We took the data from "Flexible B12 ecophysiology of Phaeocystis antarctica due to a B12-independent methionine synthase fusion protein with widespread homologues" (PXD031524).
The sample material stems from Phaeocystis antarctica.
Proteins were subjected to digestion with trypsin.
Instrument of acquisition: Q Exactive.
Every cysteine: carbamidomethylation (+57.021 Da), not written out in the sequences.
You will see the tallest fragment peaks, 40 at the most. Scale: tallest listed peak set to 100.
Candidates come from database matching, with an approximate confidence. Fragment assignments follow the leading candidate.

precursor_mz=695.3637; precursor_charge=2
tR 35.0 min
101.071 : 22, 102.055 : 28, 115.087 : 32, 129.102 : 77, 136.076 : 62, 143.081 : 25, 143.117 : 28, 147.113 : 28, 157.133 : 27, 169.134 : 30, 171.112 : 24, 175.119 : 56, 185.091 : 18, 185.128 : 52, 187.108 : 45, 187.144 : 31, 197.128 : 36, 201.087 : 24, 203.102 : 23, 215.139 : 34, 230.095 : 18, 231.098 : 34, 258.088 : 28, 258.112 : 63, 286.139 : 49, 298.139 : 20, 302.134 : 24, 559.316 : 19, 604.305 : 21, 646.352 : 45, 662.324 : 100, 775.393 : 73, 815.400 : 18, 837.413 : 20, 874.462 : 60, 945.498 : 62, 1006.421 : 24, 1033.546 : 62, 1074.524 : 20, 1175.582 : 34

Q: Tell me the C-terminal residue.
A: R, that is, arginine.

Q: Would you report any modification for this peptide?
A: None.

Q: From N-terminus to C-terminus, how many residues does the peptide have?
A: 13 amino acid residues.

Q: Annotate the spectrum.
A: {"102.055": "imm E", "175.119": "y1+", "187.144": "a2+", "197.128": "b2-H2O+", "215.139": "b2+", "286.139": "internal TSP", "302.134": "internal TEA", "559.316": "y5+", "646.352": "y6+", "775.393": "y7+", "874.462": "y8+", "945.498": "y9+", "1175.582": "y11+"}

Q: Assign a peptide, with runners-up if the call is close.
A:
- LTTEAVESTSPVR 0.99

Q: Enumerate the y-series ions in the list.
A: y1, y5, y6, y7, y8, y9 and y11.

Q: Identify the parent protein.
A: Mannosyltransferase (PANT1444_LOCUS12211, A0A7S0ERF4), residues 170 to 182.